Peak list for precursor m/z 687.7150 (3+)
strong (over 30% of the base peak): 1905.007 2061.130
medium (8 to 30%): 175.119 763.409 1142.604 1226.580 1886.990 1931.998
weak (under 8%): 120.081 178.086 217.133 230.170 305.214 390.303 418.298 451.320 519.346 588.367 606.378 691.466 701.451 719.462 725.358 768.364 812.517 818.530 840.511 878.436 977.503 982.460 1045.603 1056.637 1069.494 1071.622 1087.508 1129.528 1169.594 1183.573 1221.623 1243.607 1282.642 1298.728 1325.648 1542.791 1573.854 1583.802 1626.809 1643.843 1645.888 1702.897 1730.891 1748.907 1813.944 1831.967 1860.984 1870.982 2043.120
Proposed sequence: unassigned
Neutral mass: 2060.123 Da

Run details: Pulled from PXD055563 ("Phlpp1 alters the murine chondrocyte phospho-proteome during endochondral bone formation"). The sample material stems from Mus musculus. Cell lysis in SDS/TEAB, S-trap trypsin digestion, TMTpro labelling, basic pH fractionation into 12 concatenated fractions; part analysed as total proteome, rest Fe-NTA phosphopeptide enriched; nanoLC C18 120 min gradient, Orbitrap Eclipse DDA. Conditions of this sample: material: chondrocytes; extract: total protein (unenriched); fraction: 10. enzyme=trypsin.